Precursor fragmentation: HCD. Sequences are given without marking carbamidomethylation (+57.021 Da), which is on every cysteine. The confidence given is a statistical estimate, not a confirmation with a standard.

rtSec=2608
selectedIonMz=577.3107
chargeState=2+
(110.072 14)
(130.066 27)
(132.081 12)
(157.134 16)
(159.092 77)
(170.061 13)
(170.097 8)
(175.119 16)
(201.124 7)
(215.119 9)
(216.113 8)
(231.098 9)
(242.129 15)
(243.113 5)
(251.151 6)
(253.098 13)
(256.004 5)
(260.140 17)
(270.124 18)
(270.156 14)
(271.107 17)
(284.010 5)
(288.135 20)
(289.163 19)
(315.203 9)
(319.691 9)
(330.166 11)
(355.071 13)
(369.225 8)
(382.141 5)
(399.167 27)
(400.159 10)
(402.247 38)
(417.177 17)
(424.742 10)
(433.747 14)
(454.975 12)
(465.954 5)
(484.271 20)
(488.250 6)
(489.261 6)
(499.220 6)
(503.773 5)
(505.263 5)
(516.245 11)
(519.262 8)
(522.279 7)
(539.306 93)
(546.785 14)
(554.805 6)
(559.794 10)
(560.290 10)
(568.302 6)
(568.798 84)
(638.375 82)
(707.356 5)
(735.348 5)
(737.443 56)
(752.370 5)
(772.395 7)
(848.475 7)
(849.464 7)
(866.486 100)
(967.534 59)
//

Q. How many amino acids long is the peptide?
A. 9 residues long.

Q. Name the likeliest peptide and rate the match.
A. WTEVVHINR
Estimated confidence: secure

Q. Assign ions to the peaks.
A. y1 175.119 | y2 289.163 | y3 402.247 | y4 539.306 | y4^2 270.156 | y5 638.375 | y5^2 319.691 | y6 737.443 | y6^2 369.225 | y7 866.486 | y7^2 433.747 | y8 967.534 | y8^2 484.271 | b2 288.135 | b3 417.177 | b4 516.245 | b6 752.370 | y4-NH3 522.279 | y7-H2O 848.475 | y7-NH3 849.464 | y7-H2O^2 424.742 | b2-H2O 270.124 | b3-H2O 399.167 | a2 260.140 | a4 488.250 | precursor-H2O^2 568.302 | precursor-NH3^2 568.798 | int. TE 231.098 | int. HI 251.151 | int. TEV 330.166 | Imm-H 110.072 | Imm-W 159.092

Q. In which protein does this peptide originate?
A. Dual specificity calcium/calmodulin-dependent 3',5'-cyclic nucleotide phosphodiesterase 1C (PDE1C, Q14123), residues 510 to 518.

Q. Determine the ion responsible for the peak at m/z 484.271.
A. m/z 484.271, ion y8^2, the last 8 residues (TEVVHINR), charge 2+.